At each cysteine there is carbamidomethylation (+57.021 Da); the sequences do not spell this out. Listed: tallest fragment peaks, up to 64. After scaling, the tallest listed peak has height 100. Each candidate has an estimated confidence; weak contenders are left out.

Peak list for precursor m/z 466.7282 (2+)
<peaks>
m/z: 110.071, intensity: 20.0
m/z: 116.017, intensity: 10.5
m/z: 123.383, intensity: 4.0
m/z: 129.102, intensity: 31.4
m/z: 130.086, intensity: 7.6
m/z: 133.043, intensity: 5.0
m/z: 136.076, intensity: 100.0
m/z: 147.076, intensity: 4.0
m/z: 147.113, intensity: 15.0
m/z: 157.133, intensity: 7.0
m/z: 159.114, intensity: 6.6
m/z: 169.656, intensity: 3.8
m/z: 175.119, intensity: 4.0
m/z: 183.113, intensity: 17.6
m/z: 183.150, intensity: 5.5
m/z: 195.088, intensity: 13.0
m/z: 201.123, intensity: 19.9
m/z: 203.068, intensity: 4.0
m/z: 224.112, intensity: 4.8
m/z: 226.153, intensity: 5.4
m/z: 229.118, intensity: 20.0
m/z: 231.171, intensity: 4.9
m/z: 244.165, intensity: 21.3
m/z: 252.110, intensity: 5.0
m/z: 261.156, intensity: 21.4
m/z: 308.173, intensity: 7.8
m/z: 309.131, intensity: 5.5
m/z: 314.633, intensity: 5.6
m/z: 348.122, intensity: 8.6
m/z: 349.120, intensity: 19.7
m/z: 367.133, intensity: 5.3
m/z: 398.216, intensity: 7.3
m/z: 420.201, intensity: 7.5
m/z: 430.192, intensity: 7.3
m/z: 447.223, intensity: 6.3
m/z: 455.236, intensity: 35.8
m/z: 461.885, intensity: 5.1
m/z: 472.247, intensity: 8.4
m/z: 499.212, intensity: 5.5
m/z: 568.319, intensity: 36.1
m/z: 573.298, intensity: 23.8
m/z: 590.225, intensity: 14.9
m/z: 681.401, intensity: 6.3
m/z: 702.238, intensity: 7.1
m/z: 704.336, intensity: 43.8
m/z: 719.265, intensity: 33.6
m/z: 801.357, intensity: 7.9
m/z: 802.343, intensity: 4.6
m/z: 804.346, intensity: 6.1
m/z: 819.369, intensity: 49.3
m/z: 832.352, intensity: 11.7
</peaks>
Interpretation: LDMTNNPK
Certainty: 99%
Other candidates: none in contention
Mods: none; Intensity explained: 36%; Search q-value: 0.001; Source protein: Reticulon-3 (Rtn3, Q9ES97); Protein's organism: Mus musculus; Precursor neutral mass: 931.442 Da
Fragment assignments:
<peaks>
m/z: 110.071, intensity: 20.0, ion: unknown
m/z: 116.017, intensity: 10.5, ion: unknown
m/z: 123.383, intensity: 4.0, ion: unknown
m/z: 129.102, intensity: 31.4, ion: y1-H2O+
m/z: 130.086, intensity: 7.6, ion: y1-NH3+
m/z: 133.043, intensity: 5.0, ion: unknown
m/z: 136.076, intensity: 100.0, ion: unknown
m/z: 147.076, intensity: 4.0, ion: unknown
m/z: 147.113, intensity: 15.0, ion: y1+
m/z: 157.133, intensity: 7.0, ion: unknown
m/z: 159.114, intensity: 6.6, ion: unknown
m/z: 169.656, intensity: 3.8, ion: unknown
m/z: 175.119, intensity: 4.0, ion: unknown
m/z: 183.113, intensity: 17.6, ion: unknown
m/z: 183.150, intensity: 5.5, ion: unknown
m/z: 195.088, intensity: 13.0, ion: unknown
m/z: 201.123, intensity: 19.9, ion: a2+
m/z: 203.068, intensity: 4.0, ion: unknown
m/z: 224.112, intensity: 4.8, ion: unknown
m/z: 226.153, intensity: 5.4, ion: y2-H2O+
m/z: 229.118, intensity: 20.0, ion: b2+
m/z: 231.171, intensity: 4.9, ion: unknown
m/z: 244.165, intensity: 21.3, ion: y2+
m/z: 252.110, intensity: 5.0, ion: unknown
m/z: 261.156, intensity: 21.4, ion: unknown
m/z: 308.173, intensity: 7.8, ion: unknown
m/z: 309.131, intensity: 5.5, ion: unknown
m/z: 314.633, intensity: 5.6, ion: unknown
m/z: 348.122, intensity: 8.6, ion: internal DMT
m/z: 349.120, intensity: 19.7, ion: unknown
m/z: 367.133, intensity: 5.3, ion: unknown
m/z: 398.216, intensity: 7.3, ion: unknown
m/z: 420.201, intensity: 7.5, ion: unknown
m/z: 430.192, intensity: 7.3, ion: unknown
m/z: 447.223, intensity: 6.3, ion: unknown
m/z: 455.236, intensity: 35.8, ion: unknown
m/z: 461.885, intensity: 5.1, ion: unknown
m/z: 472.247, intensity: 8.4, ion: y4+
m/z: 499.212, intensity: 5.5, ion: unknown
m/z: 568.319, intensity: 36.1, ion: unknown
m/z: 573.298, intensity: 23.8, ion: y5+
m/z: 590.225, intensity: 14.9, ion: unknown
m/z: 681.401, intensity: 6.3, ion: unknown
m/z: 702.238, intensity: 7.1, ion: unknown
m/z: 704.336, intensity: 43.8, ion: y6+
m/z: 719.265, intensity: 33.6, ion: unknown
m/z: 801.357, intensity: 7.9, ion: y7-H2O+
m/z: 802.343, intensity: 4.6, ion: y7-NH3+
m/z: 804.346, intensity: 6.1, ion: unknown
m/z: 819.369, intensity: 49.3, ion: y7+
m/z: 832.352, intensity: 11.7, ion: unknown
</peaks>

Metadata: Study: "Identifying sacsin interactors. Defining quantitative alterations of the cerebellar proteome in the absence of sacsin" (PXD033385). Organisms in this study: Homo sapiens and Mus musculus. Conditions of this sample: strain: C57BL/6; material: cerebellum; genotype: Sacs knockout; extract: whole tissue lysate (8 M urea); method: Orbitrap Exploris 480. The protein sample was treated with trypsin for digestion. Dissociation method: HCD.